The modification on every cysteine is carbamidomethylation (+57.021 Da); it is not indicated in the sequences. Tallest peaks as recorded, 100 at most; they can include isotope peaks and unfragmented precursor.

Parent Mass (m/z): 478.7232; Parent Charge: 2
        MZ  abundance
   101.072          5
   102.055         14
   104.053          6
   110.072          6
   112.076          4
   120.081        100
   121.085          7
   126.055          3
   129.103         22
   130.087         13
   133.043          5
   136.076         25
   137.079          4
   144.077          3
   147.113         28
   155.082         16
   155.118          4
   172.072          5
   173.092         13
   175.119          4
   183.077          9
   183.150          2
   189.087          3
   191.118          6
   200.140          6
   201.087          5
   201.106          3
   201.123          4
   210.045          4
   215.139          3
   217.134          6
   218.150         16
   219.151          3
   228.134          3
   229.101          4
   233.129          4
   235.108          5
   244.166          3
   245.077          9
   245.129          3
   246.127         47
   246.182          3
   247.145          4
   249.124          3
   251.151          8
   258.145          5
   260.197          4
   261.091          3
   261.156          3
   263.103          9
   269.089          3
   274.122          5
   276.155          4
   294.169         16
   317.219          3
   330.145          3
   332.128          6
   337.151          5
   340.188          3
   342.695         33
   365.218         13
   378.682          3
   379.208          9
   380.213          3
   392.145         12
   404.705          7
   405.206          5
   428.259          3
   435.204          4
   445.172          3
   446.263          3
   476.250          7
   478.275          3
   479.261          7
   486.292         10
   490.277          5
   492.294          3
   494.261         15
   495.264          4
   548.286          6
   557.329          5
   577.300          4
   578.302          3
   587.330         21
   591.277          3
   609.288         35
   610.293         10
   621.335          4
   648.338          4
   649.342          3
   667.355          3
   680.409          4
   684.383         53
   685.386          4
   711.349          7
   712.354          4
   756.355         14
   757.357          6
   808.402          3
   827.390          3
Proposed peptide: EAFDEFAK - 0.99
Mods: none
Chemical formula: C44H61N9O15
Error: +3.3 ppm
Share of listed intensity explained: 43%
Cleavages seen: 7 of 7
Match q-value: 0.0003
Measured neutral mass: 955.432 Da
Cleavage: one end was not made by the enzyme
Stretches of unproven order: none
Explained peaks: 120.08 -> immonium F, 609.29 -> y5, 147.11 -> y1, 129.10 -> y1-H2O, 218.15 -> y2, 494.26 -> y4, 756.36 -> y6, 102.06 -> a1, 173.09 -> a2, 365.22 -> y3, 130.09 -> y1-NH3, 392.15 -> int FDE, 610.29 -> y5 13C, 183.08 -> b2-H2O, 476.25 -> y4-H2O, 121.09 -> immonium F 13C, 757.36 -> y6 13C, 200.14 -> y2-H2O, 201.09 -> b2, 201.12 -> y2-NH3, 495.26 -> y4 13C, 330.15 -> b3-H2O, 591.28 -> y5-H2O, 445.17 -> b4-H2O, 378.68 -> y6^2+, 827.39 -> y7, 219.15 -> y2 13C

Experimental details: The sample material stems from Actinia fragacea. Sample conditions: extract: SDT buffer protein extract, trypsin digest. The proteins had been digested by trypsin. MS/MS on Q Exactive HF, fragmentation by HCD.